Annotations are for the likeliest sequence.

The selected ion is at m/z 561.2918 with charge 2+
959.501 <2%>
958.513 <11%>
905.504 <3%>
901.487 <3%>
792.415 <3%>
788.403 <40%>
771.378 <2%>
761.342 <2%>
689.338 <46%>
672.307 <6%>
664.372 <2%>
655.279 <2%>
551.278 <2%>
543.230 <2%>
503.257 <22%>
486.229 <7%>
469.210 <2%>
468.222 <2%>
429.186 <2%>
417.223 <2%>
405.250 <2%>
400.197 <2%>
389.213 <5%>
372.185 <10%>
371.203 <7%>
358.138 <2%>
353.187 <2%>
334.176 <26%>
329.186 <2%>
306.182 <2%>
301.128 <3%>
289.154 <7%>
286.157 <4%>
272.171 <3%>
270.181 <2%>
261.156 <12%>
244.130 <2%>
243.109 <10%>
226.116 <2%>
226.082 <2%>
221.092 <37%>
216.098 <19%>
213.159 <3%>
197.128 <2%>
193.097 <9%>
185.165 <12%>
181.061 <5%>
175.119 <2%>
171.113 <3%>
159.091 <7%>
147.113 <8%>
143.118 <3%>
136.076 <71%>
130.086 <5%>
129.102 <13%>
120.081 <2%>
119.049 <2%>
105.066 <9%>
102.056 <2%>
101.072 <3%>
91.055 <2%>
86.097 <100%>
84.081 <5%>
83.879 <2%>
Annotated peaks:
m/z 147.113: y1
m/z 261.156: y2
m/z 389.213: y3
m/z 503.257: y4
m/z 689.338: y5
m/z 788.403: y6
m/z 901.487: y7
m/z 958.513: y8
m/z 221.092: b2
m/z 334.176: b3
m/z 129.102: y1-H2O
m/z 130.086: y1-NH3
m/z 244.130: y2-NH3
m/z 371.203: y3-H2O
m/z 372.185: y3-NH3
m/z 486.229: y4-NH3
m/z 672.307: y5-NH3
m/z 771.378: y6-NH3
m/z 193.097: a2
m/z 306.182: a3
m/z 143.118: internal GI-CO
m/z 171.113: internal GI
m/z 185.165: internal IV-CO
m/z 213.159: internal IV
m/z 243.109: internal NQ
m/z 270.181: internal GIV
m/z 286.157: internal VW
m/z 301.128: internal WN
m/z 400.197: internal VWN
m/z 429.186: internal WNQ
m/z 543.230: internal WNQN
m/z 84.081: Imm-K-NH3
m/z 86.097: Imm-L/I
m/z 101.072: Imm-Q
m/z 136.076: Imm-Y
m/z 159.091: Imm-W
Assignment: YGIVWNQNK
Estimated probability: 0.99
Explained intensity: 85%
Bonds covered: 8 of 8
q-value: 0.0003
Precursor neutral mass: 1120.569 Da
Order taken from the database: none

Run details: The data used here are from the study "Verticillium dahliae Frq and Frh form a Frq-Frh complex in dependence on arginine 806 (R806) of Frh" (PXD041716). The material is from Verticillium dahliae JR2. Sample details: strain: JR2; material: mycelium; medium: simulated xylem medium; time: 2 days; extract: GFP pull-down eluate. Digestion protease: trypsin. Note that the instrument was Q Exactive HF. Charge deconvolution was applied to those fragments whose charge was readable.